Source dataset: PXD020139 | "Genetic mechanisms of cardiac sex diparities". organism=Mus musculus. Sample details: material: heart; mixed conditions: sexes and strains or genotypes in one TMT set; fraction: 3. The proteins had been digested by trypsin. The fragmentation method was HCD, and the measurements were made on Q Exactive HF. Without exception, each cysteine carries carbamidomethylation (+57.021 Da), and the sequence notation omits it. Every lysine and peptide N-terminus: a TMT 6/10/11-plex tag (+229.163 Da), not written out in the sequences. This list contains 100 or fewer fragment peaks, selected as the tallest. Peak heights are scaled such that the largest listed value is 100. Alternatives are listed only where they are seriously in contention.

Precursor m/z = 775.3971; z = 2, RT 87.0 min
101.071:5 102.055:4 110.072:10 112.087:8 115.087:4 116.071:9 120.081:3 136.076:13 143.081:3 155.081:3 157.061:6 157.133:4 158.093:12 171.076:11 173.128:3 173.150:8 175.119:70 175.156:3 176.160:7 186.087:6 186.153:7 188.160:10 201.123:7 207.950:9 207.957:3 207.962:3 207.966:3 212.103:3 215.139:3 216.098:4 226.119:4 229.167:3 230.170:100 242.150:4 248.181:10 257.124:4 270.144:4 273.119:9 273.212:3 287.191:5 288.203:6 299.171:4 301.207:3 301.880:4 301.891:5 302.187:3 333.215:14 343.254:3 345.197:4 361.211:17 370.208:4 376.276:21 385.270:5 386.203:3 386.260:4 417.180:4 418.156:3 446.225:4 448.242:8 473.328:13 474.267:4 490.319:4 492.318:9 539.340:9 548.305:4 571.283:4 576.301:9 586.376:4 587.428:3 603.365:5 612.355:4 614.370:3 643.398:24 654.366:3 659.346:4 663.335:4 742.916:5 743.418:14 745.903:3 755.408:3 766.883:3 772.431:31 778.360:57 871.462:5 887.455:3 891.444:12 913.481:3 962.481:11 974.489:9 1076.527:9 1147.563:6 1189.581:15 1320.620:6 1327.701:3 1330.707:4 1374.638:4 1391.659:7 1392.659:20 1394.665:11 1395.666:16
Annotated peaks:
mz,ion
230.17,intact tag
175.12,y(1)+
778.36,b(5)+
772.43,y(7)+
361.21,b(1)+
1189.58,y(11)+
333.22,a(1)+
891.44,b(6)+
158.09,y(1)-NH3+
962.48,b(7)+
576.30,b(3)+
974.49,y(9)+
1076.53,b(8)+
273.12,y(2)-NH3+
112.09,imm(R-NH3)
448.24,b(2)+
1147.56,b(9)+
101.07,imm(Q)
659.35,y(6)+
299.17,internal IAN
663.34,b(4)+
474.27,y(4)+
571.28,y(5)-NH3+
370.21,internal IANA
257.12,internal ANA
548.31,a(3)+
755.41,y(7)-NH3+
887.46,y(8)+
418.16,internal SQSD
386.20,y(3)-NH3+
766.88,precursor-NH3++
Leading candidate: MSQSDIANAIDR (confidence 0.99)
Modified residues: only the fixed ones
Calculated mass: 1548.7769 Da
Mass error: +1.8 ppm
Matched intensity: 51%
Backbone bonds with an ion: 10 of 11
Organism: Mus musculus
Cleavage: one end was not made by the enzyme
Residues the ladder does not order: I10-D11